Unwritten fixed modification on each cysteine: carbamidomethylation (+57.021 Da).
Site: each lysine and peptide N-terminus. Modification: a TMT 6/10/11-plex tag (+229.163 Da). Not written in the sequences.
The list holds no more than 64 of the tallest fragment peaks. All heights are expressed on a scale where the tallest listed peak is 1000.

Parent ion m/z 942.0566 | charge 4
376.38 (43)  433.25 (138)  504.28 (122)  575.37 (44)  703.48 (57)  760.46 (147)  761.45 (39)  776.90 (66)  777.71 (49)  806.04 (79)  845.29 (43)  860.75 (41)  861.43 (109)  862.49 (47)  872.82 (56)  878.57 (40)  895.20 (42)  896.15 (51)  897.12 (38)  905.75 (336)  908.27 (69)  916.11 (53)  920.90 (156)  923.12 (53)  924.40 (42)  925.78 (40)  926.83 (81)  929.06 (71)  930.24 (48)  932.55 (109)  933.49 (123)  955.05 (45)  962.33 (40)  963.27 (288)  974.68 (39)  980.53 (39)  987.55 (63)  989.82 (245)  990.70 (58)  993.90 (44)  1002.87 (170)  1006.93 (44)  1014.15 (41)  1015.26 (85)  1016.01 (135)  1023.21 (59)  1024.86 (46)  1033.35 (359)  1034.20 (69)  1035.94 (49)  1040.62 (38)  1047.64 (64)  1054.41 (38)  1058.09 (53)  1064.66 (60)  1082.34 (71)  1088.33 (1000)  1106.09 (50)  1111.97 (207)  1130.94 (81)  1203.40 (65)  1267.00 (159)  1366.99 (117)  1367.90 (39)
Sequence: LFPVKLEGPLPASGISPGTLVTVTATGQAAGK (confidence 90%)
Formula: C164[13C]12H293N38[15N]3O48
Precursor mass error: -2.3 ppm
Explained intensity: 30%
From protein: Iron-sulfur cluster assembly factor IBA57, mitochondrial (Iba57, D4ADG2)
Taxon: Rattus norvegicus
Marked peaks:
376.38 → y1 +K
433.25 → y2 +G
504.28 → y3 +A
575.37 → y4 +A
703.48 → y5 +Q
760.46 → y6 +G
861.43 → y7 +T
932.55 → y8 +A
1023.21 → y20^2+
933.49 → b14^2+
989.82 → b15^2+ +I
1033.35 → b16^2+ +S
1267.00 → b21^2+
1366.99 → b23^2+ +TV
761.45 → y6 13C
862.49 → y7 13C

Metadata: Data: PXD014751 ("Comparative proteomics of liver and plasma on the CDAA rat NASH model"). Organism(s): Rattus norvegicus. Recorded for this sample: strain: Han Wistar (RjHan:WI); time: 12 weeks on diet; diet: CDAA and CSAA animals mixed in one TMT plex. Protease for the digest: trypsin. How were the spectra acquired? On Orbitrap Fusion Lumos, using CID. Low-resolution MS/MS; allow 0.5 m/z on fragment masses.